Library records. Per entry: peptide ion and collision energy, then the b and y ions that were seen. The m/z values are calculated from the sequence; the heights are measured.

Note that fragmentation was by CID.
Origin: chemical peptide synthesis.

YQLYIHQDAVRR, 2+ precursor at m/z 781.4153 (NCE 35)
292.129 31 b2
331.220 1 y2
405.213 22 b3
409.713 1 b6++
430.288 2 y3
441.239 19 y7++
497.781 6 y8++
501.326 78 y4
531.256 1 b8++
568.277 12 b4
579.312 12 y9++
616.309 7 b10++
616.353 7 y5
635.854 26 y10++
681.361 6 b5
694.359 5 b11++
699.884 3 y11++
744.411 6 y6
818.420 17 b6
881.470 14 y7
946.478 15 b7
994.554 4 y8
1061.505 100 b8
1132.542 4 b9
1157.617 3 y9
1231.611 7 b10
1270.702 3 y10
1387.712 40 b11

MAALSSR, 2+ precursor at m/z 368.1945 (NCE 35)
175.119 43 y1
203.085 34 b2
262.151 13 y2
267.156 2 y5++
274.122 27 b3
302.674 2 y6++
349.183 46 y3
387.206 14 b4
462.267 36 y4
474.238 14 b5
533.304 100 y5
561.270 2 b6
604.341 42 y6

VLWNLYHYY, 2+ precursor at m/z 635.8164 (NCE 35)
182.081 1 y1
213.160 17 b2
323.137 1 y4++
345.145 14 y2
379.679 1 y5++
399.239 8 b3
482.203 32 y3
513.282 11 b4
529.740 68 y7++
545.279 11 b8++
586.282 9 y8++
626.366 32 b5
645.267 53 y4
758.351 20 y5
789.429 14 b6
872.394 35 y6
926.488 16 b7
1058.473 100 y7
1089.552 11 b8
1171.557 4 y8

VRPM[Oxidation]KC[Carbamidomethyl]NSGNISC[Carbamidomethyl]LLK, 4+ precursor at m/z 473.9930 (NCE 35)
147.113 3 y1
177.118 1 b3++
187.144 1 y3++
210.125 1 b5+++
256.177 3 b2
260.197 4 y2
263.468 1 b6+++
267.159 3 y4++
301.483 1 b7+++
310.675 6 y5++
330.493 1 b8+++
349.501 2 b9+++
353.230 1 b3
367.217 9 y6++
373.281 7 y3
387.515 21 b10+++
424.239 4 y7++
425.210 11 b11+++
452.750 6 y8++
454.220 38 b12+++
465.236 29 y12+++
495.236 3 b8++
496.266 2 y9++
500.265 2 b4
507.564 2 b13+++
523.747 10 b9++
533.312 28 y4
545.258 8 b14+++
546.598 3 y14+++
553.287 2 y10++
580.769 100 b10++
582.953 9 b15+++
598.632 3 y15+++
620.344 53 y5
633.302 1 y11++
637.311 28 b11++
680.827 2 b12++
733.428 5 y6
788.391 1 b6
817.384 4 b14++
819.394 1 y14++
847.471 2 y7
873.926 1 b15++
902.434 1 b7
904.492 1 y8
991.524 1 y9
1046.487 1 b9
1105.567 1 y10

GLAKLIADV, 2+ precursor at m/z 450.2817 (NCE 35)
171.113 16 b2
233.113 41 y2
242.150 5 b3
242.168 5 b5++
304.150 58 y3
334.229 2 b7++
365.229 1 y7++
370.245 6 b4
391.742 22 b8++
417.234 8 y4
421.771 1 y8++
483.329 10 b5
530.318 7 y5
596.413 100 b6
658.413 10 y6
667.450 53 b7
729.451 49 y7
782.477 77 b8

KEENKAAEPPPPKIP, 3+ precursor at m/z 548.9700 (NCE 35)
179.128 1 y3++
194.097 1 b3++
229.155 7 y2
251.119 1 b4++
258.145 1 b2
276.181 1 y5++
324.708 2 y6++
350.685 1 b6++
357.250 1 y3
373.234 26 y7++
386.203 1 b7++
387.187 1 b3
437.755 1 y8++
450.725 11 b8++
454.302 1 y4
473.274 13 y9++
499.251 19 b9++
501.230 16 b4
508.792 1 y10++
551.355 1 y5
572.840 1 y11++
596.304 8 b11++
629.325 3 b5
644.830 7 b12++
648.408 7 y6
694.383 2 y13++
700.362 6 b6
708.878 76 b13++
745.461 11 y7
758.904 10 y14++
765.420 100 b14++
771.400 2 b7
874.503 1 y8
900.442 20 b8
945.540 1 y9
997.495 1 b9
1016.578 1 y10
1094.548 1 b10
1144.672 1 y11
1191.600 1 b11
1288.653 1 b12

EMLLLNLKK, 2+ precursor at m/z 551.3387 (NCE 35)
261.090 24 b2
275.208 6 y2
308.213 1 y5++
364.755 8 y6++
374.174 21 b3
388.292 9 y3
421.297 32 y7++
478.286 1 b8++
486.817 43 y8++
487.258 43 b4
502.335 55 y4
600.343 5 b5
615.419 100 y5
714.385 5 b6
728.503 78 y6
827.470 8 b7
841.587 72 y7
955.565 9 b8
972.627 1 y8

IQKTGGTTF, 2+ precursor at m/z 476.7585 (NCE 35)
166.086 11 y1
242.150 38 b2
267.134 6 y2
368.182 2 y3
370.245 5 b3
394.219 23 b8++
420.217 14 y8++
471.293 1 b4
482.225 1 y5
528.314 2 b5
583.272 13 y6
585.336 1 b6
686.383 3 b7
711.367 100 y7
787.431 7 b8
839.426 14 y8

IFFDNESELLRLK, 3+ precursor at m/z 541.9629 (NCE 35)
208.653 1 y3++
261.160 7 b2
265.195 1 y4++
321.737 1 y5++
386.258 1 y6++
408.228 1 b3
416.298 1 y3
429.774 1 y7++
494.295 1 y8++
523.255 1 b4
529.382 1 y4
551.317 2 y9++
608.830 5 y10++
637.298 1 b5
642.466 1 y5
682.846 100 b11++
739.388 1 b12++
755.899 22 y12++
766.341 1 b6
771.509 1 y6
853.373 1 b7
858.541 1 y7
982.415 1 b8
987.583 1 y8
1095.499 1 b9
1101.626 1 y9
1208.583 1 b10
1364.684 1 b11